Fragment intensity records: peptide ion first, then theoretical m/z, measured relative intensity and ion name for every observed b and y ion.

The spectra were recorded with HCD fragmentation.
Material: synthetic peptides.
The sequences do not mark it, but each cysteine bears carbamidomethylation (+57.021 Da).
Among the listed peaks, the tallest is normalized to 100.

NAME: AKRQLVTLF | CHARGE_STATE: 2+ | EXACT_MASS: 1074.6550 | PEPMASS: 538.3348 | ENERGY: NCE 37
      m/z    I(rel) assignment
   166.09     85.55        y1
   279.17     43.33        y2
   299.20     15.55      b5^2
   348.73     20.00      b6^2
   356.24     16.66        b3
   399.25     18.88      b7^2
   455.80     13.33      b8^2
   484.30     16.66        b4
   597.38     67.77        b5
   696.45    100.00        b6
   797.50     64.45        b7
   876.53     10.00        y7
   910.58     25.56        b8

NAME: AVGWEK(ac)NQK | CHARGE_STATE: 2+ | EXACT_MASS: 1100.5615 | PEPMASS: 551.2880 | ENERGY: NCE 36
      m/z    I(rel) assignment
   147.11     13.00        y1
   171.11     66.99        b2
   228.13     16.00        b3
   275.17     15.00        y2
   389.21     62.99        y3
   414.21     14.00      b7^2
   437.72      7.00      y6^2
   466.24      2.00      y7^2
   515.77      1.00      y8^2
   543.26     17.00        b5
   559.32     71.00        y4
   688.36     93.99        y5
   874.44     16.00        y6
   931.46    100.00        y7
  1030.53      1.00        y8

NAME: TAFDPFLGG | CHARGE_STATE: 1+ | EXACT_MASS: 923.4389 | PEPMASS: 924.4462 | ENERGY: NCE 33
      m/z    I(rel) assignment
   173.09     41.99        b2
   246.14     24.00        y3
   320.16     11.00        b3
   393.21     11.00        y4
   435.19     47.00        b4
   490.27    100.00        y5
   532.24     21.00        b5
   605.29      8.00        y6
   679.31     40.99        b6
   792.39     29.00        b7
   849.41      8.00        b8

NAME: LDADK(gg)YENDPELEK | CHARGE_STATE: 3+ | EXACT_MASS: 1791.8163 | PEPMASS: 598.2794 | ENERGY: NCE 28
      m/z    I(rel) assignment
   147.11     11.00        y1
   229.12     43.99        b2
   276.16     12.00        y2
   300.16      4.00        b3
   308.17     17.00      y5^2
   389.24     13.00        y3
   410.70      2.00      b6^2
   415.18      5.00        b4
   475.22      3.00      b7^2
   518.28      5.00        y4
   532.24      2.00      b8^2
   568.76      2.00      y9^2
   589.75      3.00      b9^2
   615.33    100.00        y5
   657.32      8.00        b5
   689.83     17.00     y10^2
   730.36     18.99        y6
   747.34     11.00     y11^2
   782.86     30.00     y12^2
   820.38      8.00        b6
   840.37     30.00     y13^2
   844.40     43.99        y7
   949.43      6.00        b7
   973.45     29.00        y8
  1136.51     27.00        y9
  1178.50      2.00        b9

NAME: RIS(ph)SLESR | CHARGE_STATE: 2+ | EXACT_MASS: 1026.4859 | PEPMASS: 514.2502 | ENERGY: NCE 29
      m/z    I(rel) assignment
   175.12     17.00        y1
   262.15    100.00        y2
   270.19     12.00        b2
   391.19      5.00        y3
   437.19      2.00        b3
   504.28      6.00        y4
   524.22      1.00        b4
   591.31     32.01        y5
   637.31      3.00        b5
   758.31      7.00        y6
   766.35     27.00        b6
   853.38      2.00        b7

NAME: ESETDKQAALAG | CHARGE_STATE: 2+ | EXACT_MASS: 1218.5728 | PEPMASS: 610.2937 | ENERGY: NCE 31
      m/z    I(rel) assignment
   147.08     74.02        y2
   217.08     13.00        b2
   260.16     18.99        y3
   346.12      8.00        b3
   445.20     24.00      b8^2
   480.72     39.99      b9^2
   537.26     12.00     b10^2
   818.35     10.00        b7
   874.46      7.00        y9
   889.39     21.00        b8
   960.43    100.00        b9
  1003.51      6.00       y10
  1073.51     26.00       b10

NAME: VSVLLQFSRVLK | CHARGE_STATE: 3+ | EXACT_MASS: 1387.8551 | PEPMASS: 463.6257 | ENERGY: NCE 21
      m/z    I(rel) assignment
   147.11      2.00        y1
   187.11     17.00        b2
   286.18      2.00        b3
   399.26      1.00        b4
   439.27      4.00      y7^2
   495.81     16.00      y8^2
   552.35     37.01      y9^2
   601.88     79.00     y10^2
   645.40    100.00     y11^2
   749.47      2.00        y6
   877.53      1.00        y7

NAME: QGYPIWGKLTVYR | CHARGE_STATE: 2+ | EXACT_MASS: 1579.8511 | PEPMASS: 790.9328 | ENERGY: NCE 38
      m/z    I(rel) assignment
   175.12     39.99        y1
   186.09     50.98        b2
   338.18     12.00        y2
   349.15     52.00        b3
   418.75      4.00      y7^2
   437.25      8.00        y3
   446.20      4.00        b4
   511.79     12.00      y8^2
   538.30     20.00        y4
   568.33      7.00      y9^2
   616.86     14.00     y10^2
   651.38     26.00        y5
   779.48     15.00        y6
   836.50     89.01        y7
  1022.58    100.00        y8
  1135.66     25.00        y9
  1232.71     93.02       y10
  1395.78      4.00       y11